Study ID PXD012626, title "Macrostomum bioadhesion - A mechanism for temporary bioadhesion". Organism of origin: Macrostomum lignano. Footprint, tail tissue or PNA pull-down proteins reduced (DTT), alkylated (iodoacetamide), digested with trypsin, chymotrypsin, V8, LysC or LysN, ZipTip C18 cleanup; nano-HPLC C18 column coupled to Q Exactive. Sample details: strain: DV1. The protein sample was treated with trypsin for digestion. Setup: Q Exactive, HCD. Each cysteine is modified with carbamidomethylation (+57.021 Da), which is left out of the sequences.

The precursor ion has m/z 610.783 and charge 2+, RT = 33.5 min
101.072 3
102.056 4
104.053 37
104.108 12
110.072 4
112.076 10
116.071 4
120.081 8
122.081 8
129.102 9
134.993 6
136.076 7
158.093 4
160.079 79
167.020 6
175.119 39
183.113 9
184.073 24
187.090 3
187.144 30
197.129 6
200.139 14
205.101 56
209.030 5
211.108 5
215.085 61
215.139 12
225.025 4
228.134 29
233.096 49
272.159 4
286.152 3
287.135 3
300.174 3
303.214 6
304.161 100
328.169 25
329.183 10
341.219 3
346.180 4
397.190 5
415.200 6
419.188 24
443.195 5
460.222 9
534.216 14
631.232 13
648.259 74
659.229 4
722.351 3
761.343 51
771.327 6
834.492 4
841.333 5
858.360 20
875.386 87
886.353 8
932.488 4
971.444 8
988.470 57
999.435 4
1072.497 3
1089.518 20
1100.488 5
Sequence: MTLNINDDER
Conf.: confident, 99%
Other candidates: none found
Chemical formula: C48H81N15O20S
Share of listed intensity explained: 76%
Backbone bonds with an ion: 9 of 9
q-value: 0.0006
Observed mass: 1219.551 Da
Annotated peaks: 304.161 y2, 875.386 y7, 648.259 y5, 215.085 b2-H2O, 988.470 y8, 205.101 a2, 761.343 y6, 233.096 b2, 175.119 y1, 104.053 M immonium, 187.144 internal TL-CO, 228.134 internal LN, 328.169 b3-H2O, 419.188 y3, 1089.518 y9, 858.360 y7-NH3, 200.139 internal LN-CO, 534.216 y4, 631.232 y5-NH3, 215.139 internal TL, 329.183 internal TLN, 460.222 b4, 971.444 y8-NH3, 197.129 internal TL-H2O, 443.195 b4-NH3, 346.180 b3, 158.093 y1-NH3, 102.056 E immonium, 287.135 y2-NH3, 1072.497 y9-NH3, 286.152 y2-H2O, 341.219 internal LNI